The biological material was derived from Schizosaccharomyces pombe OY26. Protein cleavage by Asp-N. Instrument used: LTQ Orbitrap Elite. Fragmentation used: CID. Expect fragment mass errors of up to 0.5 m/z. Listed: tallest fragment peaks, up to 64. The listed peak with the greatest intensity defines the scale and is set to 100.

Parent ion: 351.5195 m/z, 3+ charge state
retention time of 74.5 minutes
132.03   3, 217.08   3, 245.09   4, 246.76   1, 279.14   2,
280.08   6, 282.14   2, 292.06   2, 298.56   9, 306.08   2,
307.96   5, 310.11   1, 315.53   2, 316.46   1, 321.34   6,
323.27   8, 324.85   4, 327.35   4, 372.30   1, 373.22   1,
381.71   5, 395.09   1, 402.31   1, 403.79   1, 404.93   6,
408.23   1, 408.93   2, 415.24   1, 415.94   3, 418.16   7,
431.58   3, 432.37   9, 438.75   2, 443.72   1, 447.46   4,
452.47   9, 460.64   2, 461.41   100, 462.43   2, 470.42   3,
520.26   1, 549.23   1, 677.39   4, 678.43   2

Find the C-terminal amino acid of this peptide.
Leucine or isoleucine, i.e. L/I.

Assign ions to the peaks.
132.03 y1; 245.09 b2; 324.85 b5^2+; 461.41 b7^2+; 452.47 b7-18^2+

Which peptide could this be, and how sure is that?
{"DEKFKIC(+57.02)L": "very high, 99%"}

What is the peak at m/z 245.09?
mz=245.09; ion=b2; description=the first 2 residues (DE), charge 1+

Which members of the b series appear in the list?
b2, b5 and b7.

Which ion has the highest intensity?
The identity of the m/z 461.41 peak is b7^2+: the first 7 residues (DEKFKIC), charge 2+.